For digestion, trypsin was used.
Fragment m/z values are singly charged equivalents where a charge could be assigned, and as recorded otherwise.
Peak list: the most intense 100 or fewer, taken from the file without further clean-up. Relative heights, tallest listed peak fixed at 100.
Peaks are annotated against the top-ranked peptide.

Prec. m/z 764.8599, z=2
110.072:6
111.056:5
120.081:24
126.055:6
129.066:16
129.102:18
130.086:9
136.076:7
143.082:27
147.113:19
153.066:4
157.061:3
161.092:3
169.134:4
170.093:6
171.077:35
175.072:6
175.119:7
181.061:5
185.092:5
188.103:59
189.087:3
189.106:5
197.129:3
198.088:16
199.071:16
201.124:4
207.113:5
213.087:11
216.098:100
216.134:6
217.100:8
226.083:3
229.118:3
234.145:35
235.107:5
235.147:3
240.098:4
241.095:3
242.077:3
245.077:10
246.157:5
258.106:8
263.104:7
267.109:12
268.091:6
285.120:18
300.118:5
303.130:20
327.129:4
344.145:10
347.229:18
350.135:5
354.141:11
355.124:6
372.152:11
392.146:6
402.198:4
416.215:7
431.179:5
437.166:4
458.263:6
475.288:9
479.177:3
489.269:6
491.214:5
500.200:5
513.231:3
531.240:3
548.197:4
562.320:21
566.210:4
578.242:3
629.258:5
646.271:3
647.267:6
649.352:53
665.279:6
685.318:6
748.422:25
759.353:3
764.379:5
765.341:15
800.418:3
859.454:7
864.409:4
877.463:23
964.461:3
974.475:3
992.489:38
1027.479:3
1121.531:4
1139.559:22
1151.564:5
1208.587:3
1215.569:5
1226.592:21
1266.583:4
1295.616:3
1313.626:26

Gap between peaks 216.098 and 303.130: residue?
Taking the difference yields 87.032, in agreement with serine (S), residue mass 87.032.

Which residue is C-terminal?
Lysine [K].

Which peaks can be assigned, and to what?
147.113 y1 +K, 234.145 y2 +S, 347.229 y3 +I, 475.288 y4 +Q, 562.320 y5 +S, 649.352 y6 +S, 748.422 y7 +V, 877.463 y8 +E, 992.489 y9 +D, 1139.559 y10 +F, 1226.592 y11 +S, 1313.626 y12 +S, 216.098 b2 +NT, 303.130 b3 +S, 129.102 y1-18, 130.086 y1-17, 216.134 y2-18, 458.263 y4-17, 859.454 y8-18, 974.475 y9-18, 1208.587 y11-18, 1295.616 y12-18, 198.088 b2-18, 199.071 b2-17, 285.120 b3-18, 372.152 b4-18, 188.103 a2, 157.061 int SS-18, 161.092 int TS-28, 171.077 int TS-18, 175.072 int SS, 189.087 int TS, 201.124 int IS, 207.113 int SF-28, 229.118 int EV, 235.107 int SF, 245.077 int DE, 263.104 int FD, 344.145 int DEV, 350.135 int SFD, 392.146 int FDE, 402.198 int VSSQ, 416.215 int SSQI, 431.179 int DEVS, 437.166 int SSFD, 479.177 int SFDE, 491.214 int FDEV, 120.081 imm(F), 189.106 a2 13C, 217.100 b2 13C, 235.147 y2 13C

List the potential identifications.
NTSSFDEVSSQISK
Confidence: firm, 99%

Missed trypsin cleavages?
None present.